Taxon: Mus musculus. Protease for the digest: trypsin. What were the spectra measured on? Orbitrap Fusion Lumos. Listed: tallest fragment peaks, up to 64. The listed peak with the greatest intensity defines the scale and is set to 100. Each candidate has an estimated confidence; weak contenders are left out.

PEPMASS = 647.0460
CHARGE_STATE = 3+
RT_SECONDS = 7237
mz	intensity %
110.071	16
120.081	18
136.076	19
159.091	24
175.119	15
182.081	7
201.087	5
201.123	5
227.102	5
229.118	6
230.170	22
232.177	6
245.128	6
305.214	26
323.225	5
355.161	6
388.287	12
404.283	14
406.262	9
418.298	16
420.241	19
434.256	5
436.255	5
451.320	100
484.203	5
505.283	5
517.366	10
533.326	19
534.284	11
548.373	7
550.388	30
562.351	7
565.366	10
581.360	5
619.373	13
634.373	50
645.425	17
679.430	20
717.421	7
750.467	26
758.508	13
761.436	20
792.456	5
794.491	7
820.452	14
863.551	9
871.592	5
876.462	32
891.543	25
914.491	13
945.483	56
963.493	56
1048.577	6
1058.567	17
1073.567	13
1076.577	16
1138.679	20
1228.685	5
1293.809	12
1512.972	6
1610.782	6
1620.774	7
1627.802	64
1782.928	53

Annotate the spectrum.
451.32	y1
945.48	b6-18
963.49	b6
876.46	b5
550.39	y2
305.21	whole tag
750.47	y4
761.44	b4
679.43	y3
533.33	b2
420.24	b1
1058.57	b7-18
1076.58	b7
863.55	y5
1048.58	a7

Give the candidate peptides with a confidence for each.
1. [TMTpro]-N[Deamidated]LDLDSIIAEVK[TMTpro] (99%)

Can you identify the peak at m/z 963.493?
m/z 963.493 is identified as b6, representing the first 6 residues (NLDLDS), charge 1+.

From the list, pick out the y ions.
y1, y2, y3, y4 and y5.

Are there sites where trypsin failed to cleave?
Zero missed sites.